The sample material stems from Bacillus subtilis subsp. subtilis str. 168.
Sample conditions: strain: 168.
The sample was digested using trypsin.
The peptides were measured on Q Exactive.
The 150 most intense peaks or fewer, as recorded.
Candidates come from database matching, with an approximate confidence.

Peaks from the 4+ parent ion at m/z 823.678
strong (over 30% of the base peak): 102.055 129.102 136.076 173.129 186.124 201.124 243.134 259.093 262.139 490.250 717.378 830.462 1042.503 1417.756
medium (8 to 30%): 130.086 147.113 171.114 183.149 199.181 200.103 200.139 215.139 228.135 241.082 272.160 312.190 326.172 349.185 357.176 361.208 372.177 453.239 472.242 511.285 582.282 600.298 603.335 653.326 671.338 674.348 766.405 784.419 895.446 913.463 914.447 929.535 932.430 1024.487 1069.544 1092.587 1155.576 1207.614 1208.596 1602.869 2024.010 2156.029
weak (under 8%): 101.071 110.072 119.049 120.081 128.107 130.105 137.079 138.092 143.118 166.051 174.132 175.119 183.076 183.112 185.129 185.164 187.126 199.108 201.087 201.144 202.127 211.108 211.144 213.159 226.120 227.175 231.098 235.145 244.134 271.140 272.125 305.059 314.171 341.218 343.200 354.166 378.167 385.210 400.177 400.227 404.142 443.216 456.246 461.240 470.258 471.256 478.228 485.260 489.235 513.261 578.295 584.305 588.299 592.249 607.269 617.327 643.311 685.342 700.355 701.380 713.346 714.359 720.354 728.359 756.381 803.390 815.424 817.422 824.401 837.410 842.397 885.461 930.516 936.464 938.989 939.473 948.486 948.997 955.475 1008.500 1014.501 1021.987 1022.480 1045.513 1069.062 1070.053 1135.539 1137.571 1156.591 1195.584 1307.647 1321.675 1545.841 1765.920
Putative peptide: TVAQAEALEEILEEYGKPIDYVINIEVDK (confidence 99%)
PTMs: none; Explained intensity: 85%; Cleavages seen: 24 of 28; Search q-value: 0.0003; Taxon: Bacillus subtilis; Observed mass: 3290.683 Da; Order not shown by the fragments: T1-V2, Q4-A5, P18-I19
Ions assigned: {"101.071": "imm(Q)", "102.055": "imm(E)", "129.102": "y1-H2O", "130.086": "y1-NH3", "130.105": "y1-H2O 13C", "136.076": "imm(Y)", "137.079": "imm(Y) 13C", "143.118": "int VA-CO", "147.113": "y1", "171.114": "int VA", "173.129": "a2", "174.132": "a2 13C", "183.076": "int AE-H2O", "183.112": "b2-H2O", "183.149": "int PI-CO", "185.129": "int AL", "185.164": "int VI-CO", "186.124": "int GK", "187.126": "int GK 13C", "199.181": "int IL-CO", "200.103": "int AQ", "200.139": "int IN-CO", "201.087": "int AE", "201.124": "b2", "201.144": "int IN-CO 13C", "202.127": "b2 13C", "211.144": "int PI", "213.159": "int VI", "215.139": "int LE-CO", "227.175": "int IL", "228.135": "int IN", "231.098": "int EE-CO", "241.082": "int EE-H2O", "243.134": "int LE", "259.093": "int EE", "262.139": "y2", "271.140": "int AQA", "272.125": "int AEA", "272.160": "b3", "314.171": "int EAL", "326.172": "int PID", "341.218": "int INI", "343.200": "y3-H2O", "349.185": "int YGK", "354.166": "int LEE-H2O", "357.176": "int NIE", "361.208": "y3", "372.177": "int LEE", "378.167": "int DYV", "385.210": "int AEAL", "443.216": "int EALE", "453.239": "b5-H2O", "456.246": "int NIEV", "470.258": "int INIE", "471.256": "b5", "472.242": "y4-H2O", "478.228": "int EYGK", "485.260": "int LEEI", "489.235": "int PIDY", "490.250": "y4", "582.282": "b6-H2O", "588.299": "int PIDYV", "600.298": "b6", "603.335": "y5", "653.326": "b7-H2O", "671.338": "b7", "700.355": "y6-NH3", "717.378": "y6", "766.405": "b8-H2O", "784.419": "b8", "830.462": "y7", "885.461": "a9", "895.446": "b9-H2O", "913.463": "b9", "929.535": "y8", "938.989": "y16-H2O^2", "939.473": "y16-NH3^2", "1024.487": "b10-H2O", "1042.503": "b10", "1069.062": "y18^2", "1092.587": "y9", "1137.571": "b11-H2O", "1155.576": "b11", "1207.614": "y10", "1417.756": "y12", "1545.841": "y13", "1602.869": "y14", "1765.920": "y15", "2024.010": "y17"}